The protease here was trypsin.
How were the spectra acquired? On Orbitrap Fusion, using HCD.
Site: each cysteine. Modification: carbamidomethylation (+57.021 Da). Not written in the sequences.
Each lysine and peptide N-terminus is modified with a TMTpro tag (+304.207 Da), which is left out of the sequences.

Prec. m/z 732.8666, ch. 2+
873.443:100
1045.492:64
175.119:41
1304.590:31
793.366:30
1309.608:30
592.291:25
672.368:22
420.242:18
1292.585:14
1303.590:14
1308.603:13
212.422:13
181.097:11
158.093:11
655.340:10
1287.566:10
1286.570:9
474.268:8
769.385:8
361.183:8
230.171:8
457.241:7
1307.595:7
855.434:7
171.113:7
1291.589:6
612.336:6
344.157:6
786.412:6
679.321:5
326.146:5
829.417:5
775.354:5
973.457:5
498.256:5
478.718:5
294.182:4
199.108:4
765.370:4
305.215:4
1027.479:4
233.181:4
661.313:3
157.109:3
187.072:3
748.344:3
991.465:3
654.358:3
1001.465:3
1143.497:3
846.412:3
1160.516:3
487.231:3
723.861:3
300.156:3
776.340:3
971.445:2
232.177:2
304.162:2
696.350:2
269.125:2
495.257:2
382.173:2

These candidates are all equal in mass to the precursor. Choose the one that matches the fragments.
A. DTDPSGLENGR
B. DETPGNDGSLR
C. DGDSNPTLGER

Choose C, DGDSNPTLGER. Count the b and y ions that match: 4 for A, 4 for B and 13 for C.

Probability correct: 0.99
Marked peaks: 873.443 [y_8] | 1045.492 [y_10] | 175.119 [y_1] | 793.366 [b_5] | 592.291 [b_3] | 672.368 [y_6] | 420.242 [b_1] | 181.097 [int PT-H2O] | 158.093 [y_1-NH3] | 655.340 [y_6-NH3] | 474.268 [y_4] | 769.385 [y_7-NH3] | 361.183 [y_3] | 457.241 [y_4-NH3] | 855.434 [y_8-H2O] | 171.113 [int LG] | 344.157 [y_3-NH3] | 786.412 [y_7] | 679.321 [b_4] | 775.354 [b_5-H2O] | 973.457 [b_7-H2O] | 498.256 [int PTLGE] | 199.108 [int PT] | 765.370 [a_5] | 305.215 [intact tag] | 1027.479 [y_10-H2O] | 661.313 [b_4-H2O] | 157.109 [y_1-H2O] | 187.072 [int GE] | 991.465 [b_7] | 654.358 [y_6-H2O] | 723.861 [prec-H2O^2] | 300.156 [int LGE] | 776.340 [b_5-NH3] | 971.445 [y_9-NH3] | 304.162 [y_2]